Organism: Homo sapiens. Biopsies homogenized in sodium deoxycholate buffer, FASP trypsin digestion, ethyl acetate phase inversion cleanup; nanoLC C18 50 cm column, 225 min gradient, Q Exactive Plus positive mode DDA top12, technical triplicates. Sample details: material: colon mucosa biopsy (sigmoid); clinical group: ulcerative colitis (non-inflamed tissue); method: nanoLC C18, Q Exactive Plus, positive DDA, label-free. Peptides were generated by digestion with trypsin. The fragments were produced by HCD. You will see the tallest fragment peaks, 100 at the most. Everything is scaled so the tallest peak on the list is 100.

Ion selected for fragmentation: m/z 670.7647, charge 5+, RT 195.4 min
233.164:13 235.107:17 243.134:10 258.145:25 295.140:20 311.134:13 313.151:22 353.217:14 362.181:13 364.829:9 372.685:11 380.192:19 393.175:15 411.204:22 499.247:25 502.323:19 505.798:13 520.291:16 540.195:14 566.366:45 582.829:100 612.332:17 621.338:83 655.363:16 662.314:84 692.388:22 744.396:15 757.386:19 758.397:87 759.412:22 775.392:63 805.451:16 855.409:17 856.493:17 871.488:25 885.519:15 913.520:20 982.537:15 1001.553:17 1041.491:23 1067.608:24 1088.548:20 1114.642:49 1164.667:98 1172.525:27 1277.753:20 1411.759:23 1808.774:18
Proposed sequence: YPSGSVALPSQWLLIGHHELPPVLHTTMLR
Confidence: highly likely
Alternative assignments: nothing close
Observed mass: 3348.787 Da; Order taken from the database: Y1-S3, G4-A7, P9-L13, L14-E19, P22-V23, T27-R30
Matched peaks: 243.134: internal EL, 258.145: internal SVA, 295.140: internal PSQ-H2O, 313.151: internal PSQ, 362.181: internal HEL-H2O, 380.192: internal HEL, 499.247: internal PSGSVA, 520.291: y4, 582.829: y10 2+, 621.338: y5, 655.363: y17 3+, 662.314: b7, 757.386: b8-H2O, 758.397: y6, 775.392: b8, 871.488: y7, 982.537: y17 2+, 1001.553: y27 3+, 1067.608: y9, 1164.667: y10, 1277.753: y11